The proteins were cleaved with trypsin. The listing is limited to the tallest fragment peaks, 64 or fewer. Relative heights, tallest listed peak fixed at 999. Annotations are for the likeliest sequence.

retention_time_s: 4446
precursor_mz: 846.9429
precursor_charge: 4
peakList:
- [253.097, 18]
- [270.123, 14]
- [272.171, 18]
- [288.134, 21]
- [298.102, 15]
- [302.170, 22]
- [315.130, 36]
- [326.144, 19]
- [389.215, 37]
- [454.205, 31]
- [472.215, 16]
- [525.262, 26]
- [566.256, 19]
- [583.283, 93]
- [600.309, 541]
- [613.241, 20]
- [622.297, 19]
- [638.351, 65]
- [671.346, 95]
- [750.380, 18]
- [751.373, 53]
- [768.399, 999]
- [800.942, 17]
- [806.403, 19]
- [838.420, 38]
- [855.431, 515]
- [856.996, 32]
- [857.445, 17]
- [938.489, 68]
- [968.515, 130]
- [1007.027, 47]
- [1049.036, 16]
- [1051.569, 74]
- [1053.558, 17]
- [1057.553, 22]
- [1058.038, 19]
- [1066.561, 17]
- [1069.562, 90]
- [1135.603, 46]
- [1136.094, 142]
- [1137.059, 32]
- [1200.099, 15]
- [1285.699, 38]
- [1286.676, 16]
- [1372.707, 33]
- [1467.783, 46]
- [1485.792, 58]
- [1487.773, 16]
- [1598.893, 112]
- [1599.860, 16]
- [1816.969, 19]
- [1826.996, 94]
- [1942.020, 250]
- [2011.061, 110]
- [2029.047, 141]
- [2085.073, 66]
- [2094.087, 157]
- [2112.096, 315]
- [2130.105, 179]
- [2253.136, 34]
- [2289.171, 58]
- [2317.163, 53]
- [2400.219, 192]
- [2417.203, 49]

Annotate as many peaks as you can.
TW-H2O internal 270.123
TW internal 288.134
b3-NH3 298.102
TLS internal 302.170
b3 315.130
PNN internal 326.144
y3 389.215
PNNQ internal 454.205
b5 525.262
y5-NH3 583.283
y5 600.309
PAPNNQ internal 622.297
b6 638.351
y6 671.346
y7-NH3 751.373
y7 768.399
b22+++ 806.403
y8-NH3 838.420
y8 855.431
b9 938.489
y9 968.515
y18++ 1007.027
b10 1051.569
y10 1069.562
b22-H2O++ 1200.099
b12 1285.699
b13 1372.707
b14-H2O 1467.783
b14 1485.792
b15 1598.893
b17 1826.996
b18 1942.020
b19-H2O 2011.061
b19 2029.047
b20-H2O 2112.096
b20 2130.105
y21-NH3 2317.163
b22-NH3 2400.219
b22 2417.203

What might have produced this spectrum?
- GQEPIIKGDLPHSILLDDSTWTLSPAPNNQK	0.99

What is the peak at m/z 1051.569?
m/z 1051.569 = b10; the first 10 residues (GQEPIIKGDL), charge 1+.

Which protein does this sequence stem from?
Nuclear movement protein nudC (SMACR_05775, A0A8S8ZL94), residues 70 to 100.

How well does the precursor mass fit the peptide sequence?
The calculated m/z is 846.9413, so the error is +1.9 ppm.

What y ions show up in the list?
y3, y5, y6, y7, y8, y9, y10 and y18.